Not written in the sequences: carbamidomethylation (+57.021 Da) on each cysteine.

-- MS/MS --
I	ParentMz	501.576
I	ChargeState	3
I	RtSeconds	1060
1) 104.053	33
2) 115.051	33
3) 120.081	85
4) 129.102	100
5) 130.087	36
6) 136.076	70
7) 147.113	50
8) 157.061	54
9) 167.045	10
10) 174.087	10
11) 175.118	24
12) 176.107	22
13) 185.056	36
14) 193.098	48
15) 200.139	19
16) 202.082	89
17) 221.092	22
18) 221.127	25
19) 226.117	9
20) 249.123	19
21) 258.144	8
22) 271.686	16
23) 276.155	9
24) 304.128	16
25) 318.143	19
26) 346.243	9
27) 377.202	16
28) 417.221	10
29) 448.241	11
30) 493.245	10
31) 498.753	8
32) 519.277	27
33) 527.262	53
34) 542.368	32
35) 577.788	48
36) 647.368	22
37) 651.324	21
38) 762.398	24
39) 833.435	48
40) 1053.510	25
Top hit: SNFTGYADKAATEK
How sure: 0.99
Mods: none; Share of listed intensity explained: 77%; Bonds covered: 12 of 13; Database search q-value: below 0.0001; Protein: Very-long-chain acyl-CoA synthetase (CCNA_02384, A0A0H3CAI6); Residues: 413-426; Species: Caulobacter vibrioides
What each peak is:
mz,ion
120.081,imm(F)
129.102,y1-H2O
130.087,y1-NH3
136.076,imm(Y)
147.113,y1
174.087,a2
185.056,b2-NH3
193.098,int. GY-CO
200.139,int. KA
202.082,b2
221.092,int. GY
221.127,int. FT-CO
249.123,int. FT
258.144,y2-H2O
276.155,y2
377.202,y3
417.221,y8++
448.241,y4
498.753,y9++
519.277,y5
527.262,y10++
577.788,y11++
647.368,y6
651.324,y12++
762.398,y7
833.435,y8
1053.510,y10

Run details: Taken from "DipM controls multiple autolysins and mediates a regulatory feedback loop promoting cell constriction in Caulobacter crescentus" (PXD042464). The sample was taken from Caulobacter vibrioides. The peptides result from digestion with trypsin. Measured on Q Exactive Plus (HCD).